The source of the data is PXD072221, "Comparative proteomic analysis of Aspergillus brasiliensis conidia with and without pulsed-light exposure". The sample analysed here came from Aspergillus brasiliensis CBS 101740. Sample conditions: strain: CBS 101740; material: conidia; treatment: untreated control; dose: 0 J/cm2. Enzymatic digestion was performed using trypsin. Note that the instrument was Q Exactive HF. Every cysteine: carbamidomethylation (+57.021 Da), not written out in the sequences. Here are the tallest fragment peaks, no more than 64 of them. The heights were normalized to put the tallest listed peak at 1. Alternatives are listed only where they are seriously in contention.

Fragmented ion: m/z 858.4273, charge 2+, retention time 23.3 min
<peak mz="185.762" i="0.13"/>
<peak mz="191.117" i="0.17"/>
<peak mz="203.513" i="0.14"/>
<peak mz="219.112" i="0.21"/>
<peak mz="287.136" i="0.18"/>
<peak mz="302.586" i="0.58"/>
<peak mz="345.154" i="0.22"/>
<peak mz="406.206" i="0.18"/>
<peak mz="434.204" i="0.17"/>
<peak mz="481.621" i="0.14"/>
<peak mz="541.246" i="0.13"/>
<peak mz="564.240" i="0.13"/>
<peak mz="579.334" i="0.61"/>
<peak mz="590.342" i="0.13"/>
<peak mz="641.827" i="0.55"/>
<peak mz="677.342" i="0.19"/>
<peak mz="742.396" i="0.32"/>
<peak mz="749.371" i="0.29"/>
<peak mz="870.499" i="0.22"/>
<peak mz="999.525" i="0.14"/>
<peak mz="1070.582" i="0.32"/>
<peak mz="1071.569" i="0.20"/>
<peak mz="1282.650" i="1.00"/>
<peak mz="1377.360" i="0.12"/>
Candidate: AFSGAPDAEKYPHVAR
Posterior probability: 0.99
Modified residues: none; Monoisotopic mass: 1714.8427 Da; Matched intensity: 71%; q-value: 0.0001; Protein match: Elongation factor 1-beta (ASPBRDRAFT_120976, A0A1L9UQJ0); Position in protein: 40-55; Species: Aspergillus brasiliensis; Precursor neutral mass: 1714.840 Da
Ions assigned: 579.334 [y5], 742.396 [y6], 870.499 [y7], 999.525 [y8], 1070.582 [y9], 1282.650 [y11], 641.827 [y11(2+)], 677.342 [y12(2+)], 749.371 [y14(2+)], 219.112 [b2], 434.204 [b5], 345.154 [b4-H2O], 191.117 [a2], 406.206 [a5]